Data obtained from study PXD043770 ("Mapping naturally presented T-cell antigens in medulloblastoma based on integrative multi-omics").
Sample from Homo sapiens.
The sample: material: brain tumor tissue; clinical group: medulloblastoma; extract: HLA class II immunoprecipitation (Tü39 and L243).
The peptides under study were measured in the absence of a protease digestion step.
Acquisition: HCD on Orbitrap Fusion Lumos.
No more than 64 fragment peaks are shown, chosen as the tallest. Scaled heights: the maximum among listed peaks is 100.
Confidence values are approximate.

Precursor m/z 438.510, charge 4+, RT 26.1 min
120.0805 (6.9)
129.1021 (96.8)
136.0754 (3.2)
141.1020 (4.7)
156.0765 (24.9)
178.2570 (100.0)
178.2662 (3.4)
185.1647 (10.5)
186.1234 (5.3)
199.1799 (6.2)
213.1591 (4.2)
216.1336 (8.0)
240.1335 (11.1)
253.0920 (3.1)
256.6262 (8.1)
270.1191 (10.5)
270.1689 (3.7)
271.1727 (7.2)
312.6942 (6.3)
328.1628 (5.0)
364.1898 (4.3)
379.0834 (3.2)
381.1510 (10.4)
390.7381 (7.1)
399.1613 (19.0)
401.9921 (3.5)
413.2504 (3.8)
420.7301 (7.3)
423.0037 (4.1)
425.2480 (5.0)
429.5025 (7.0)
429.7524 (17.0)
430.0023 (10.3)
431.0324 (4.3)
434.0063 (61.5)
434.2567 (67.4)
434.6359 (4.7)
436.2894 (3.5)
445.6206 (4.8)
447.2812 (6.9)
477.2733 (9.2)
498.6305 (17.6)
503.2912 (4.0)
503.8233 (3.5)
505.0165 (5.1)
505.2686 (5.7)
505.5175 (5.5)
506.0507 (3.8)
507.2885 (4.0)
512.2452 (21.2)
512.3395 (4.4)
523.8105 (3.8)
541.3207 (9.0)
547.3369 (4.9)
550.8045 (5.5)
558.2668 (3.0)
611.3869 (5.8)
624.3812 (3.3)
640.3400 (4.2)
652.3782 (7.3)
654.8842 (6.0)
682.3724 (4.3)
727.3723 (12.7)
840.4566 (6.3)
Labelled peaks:
y1 156.0765
y2 270.1191
y3 399.1613
y4 512.2452
y4²⁺ 256.6262
y5 640.3400
y6 727.3723
y6²⁺ 364.1898
y7 840.4566
y7²⁺ 420.7301
y8²⁺ 477.2733
y9²⁺ 541.3207
y11²⁺ 654.8842
y13³⁺ 498.6305
y2-NH3 253.0920
y3-H2O 381.1510
b2-H2O 240.1335
b4-H2O 425.2480
b6-H2O 652.3782
b7-H2O²⁺ 390.7381
b8-H2O²⁺ 447.2812
b9-H2O²⁺ 503.8233
b10-H2O²⁺ 547.3369
b11-H2O²⁺ 611.3869
p-H2O⁴⁺ 434.0063
p-NH3⁴⁺ 434.2567
internal KG 186.1234
internal SK 216.1336
internal GKNI 413.2504
Putative IDs:
* EKGKNIKIISKIENH (firm, 99%)
PTMs: none
Formula: C77H135N23O23
Source protein: Pyruvate kinase PKM (PKM, P14618)
Residues: 260-274
Measured neutral mass: 1750.011 Da
Residues whose order the peaks leave open: E1-K2, G3-K4, N5-I6